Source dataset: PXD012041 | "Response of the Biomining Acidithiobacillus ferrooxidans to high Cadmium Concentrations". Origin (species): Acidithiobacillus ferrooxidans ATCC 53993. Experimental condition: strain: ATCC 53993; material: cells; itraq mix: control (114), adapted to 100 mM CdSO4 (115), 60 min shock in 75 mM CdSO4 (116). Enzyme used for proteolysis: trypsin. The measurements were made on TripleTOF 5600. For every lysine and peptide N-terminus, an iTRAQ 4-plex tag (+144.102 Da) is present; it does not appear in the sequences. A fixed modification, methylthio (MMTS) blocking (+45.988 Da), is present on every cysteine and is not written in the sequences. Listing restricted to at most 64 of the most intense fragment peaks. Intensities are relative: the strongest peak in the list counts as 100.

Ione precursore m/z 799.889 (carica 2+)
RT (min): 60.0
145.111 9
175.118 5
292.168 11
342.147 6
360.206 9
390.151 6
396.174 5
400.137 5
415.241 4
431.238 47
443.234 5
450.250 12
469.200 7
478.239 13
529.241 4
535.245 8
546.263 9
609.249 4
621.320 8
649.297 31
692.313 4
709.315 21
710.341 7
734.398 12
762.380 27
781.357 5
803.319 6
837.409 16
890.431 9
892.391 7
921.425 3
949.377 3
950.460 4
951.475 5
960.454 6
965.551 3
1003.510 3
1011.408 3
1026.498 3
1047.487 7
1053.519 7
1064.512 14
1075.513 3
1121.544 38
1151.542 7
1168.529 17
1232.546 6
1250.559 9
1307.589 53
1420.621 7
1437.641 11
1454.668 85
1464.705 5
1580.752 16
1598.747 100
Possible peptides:
- FGEGNLQYDAQGR: 0.99
Mods: only the fixed ones; Elemental formula: C66[13C]3H103N20[15N]O23; Calculated mass: 1597.7607 Da; Intensity explained: 61%; Bond coverage: 11 of 12; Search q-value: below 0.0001; Taxon: Acidithiobacillus ferrooxidans
Peaks accounted for:
- 175.118: y1
- 360.206: y3
- 431.238: y4
- 546.263: y5
- 709.315: y6
- 950.460: y8
- 1064.512: y9
- 1121.544: y10
- 1250.559: y11
- 1307.589: y12
- 478.239: b3
- 649.297: b5
- 762.380: b6
- 890.431: b7
- 1053.519: b8
- 1168.529: b9
- 529.241: y5-NH3
- 692.313: y6-NH3
- 1047.487: y9-NH3
- 1232.546: y11-H2O
- 450.250: a3
- 1598.747: precursor